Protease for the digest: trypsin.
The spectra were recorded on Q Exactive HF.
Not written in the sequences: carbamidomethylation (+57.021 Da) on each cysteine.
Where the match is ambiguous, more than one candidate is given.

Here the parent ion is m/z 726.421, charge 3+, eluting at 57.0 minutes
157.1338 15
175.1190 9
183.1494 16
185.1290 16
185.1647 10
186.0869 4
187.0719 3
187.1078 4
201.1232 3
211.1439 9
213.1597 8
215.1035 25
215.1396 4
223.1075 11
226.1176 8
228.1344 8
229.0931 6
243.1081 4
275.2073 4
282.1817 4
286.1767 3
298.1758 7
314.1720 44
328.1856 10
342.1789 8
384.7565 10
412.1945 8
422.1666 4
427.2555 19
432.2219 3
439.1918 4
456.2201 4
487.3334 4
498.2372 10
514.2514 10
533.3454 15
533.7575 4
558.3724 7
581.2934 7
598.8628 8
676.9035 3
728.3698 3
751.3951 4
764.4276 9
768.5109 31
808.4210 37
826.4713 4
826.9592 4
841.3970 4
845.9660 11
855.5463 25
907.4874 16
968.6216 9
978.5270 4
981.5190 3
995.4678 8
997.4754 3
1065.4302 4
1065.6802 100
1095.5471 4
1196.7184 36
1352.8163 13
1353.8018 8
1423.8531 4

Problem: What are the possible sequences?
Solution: {"VDVLVNNAGVMPLSPLAALKR": "secure, 99%"}

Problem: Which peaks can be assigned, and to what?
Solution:
internal-LA-CO	157.1338
y1+	175.1190
internal-PL-CO	183.1494
internal-LA	185.1290
internal-VL-CO	185.1647
internal-NA	186.0869
a2+	187.1078
internal-LS	201.1232
internal-PL	211.1439
internal-VL	213.1597
b2+	215.1035
internal-AGV	228.1344
internal-NN	229.0931
internal-NAG	243.1081
internal-PLA	282.1817
a3+	286.1767
internal-PLS	298.1758
b3+	314.1720
internal-DVL	328.1856
internal-NAGV	342.1789
y7++	384.7565
b4+	427.2555
y4+	487.3334
y10++	533.3454
y5+	558.3724
y11++	598.8628
y13++	676.9035
y7+	768.5109
b8-NH3+	808.4210
y16++	826.4713
y8+	855.5463
y9+	968.6216
y10+	1065.6802
b11-NH3+	1095.5471
y11+	1196.7184
y13+	1352.8163
y14+	1423.8531

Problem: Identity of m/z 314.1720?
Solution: m/z 314.1720 is assigned as b3+, that is, the first 3 residues (VDV), charge 1+.

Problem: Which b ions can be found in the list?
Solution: b2, b3 and b4.

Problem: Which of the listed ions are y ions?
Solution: y1, y4, y5, y7, y8, y9, y10, y11, y13, y14 and y16.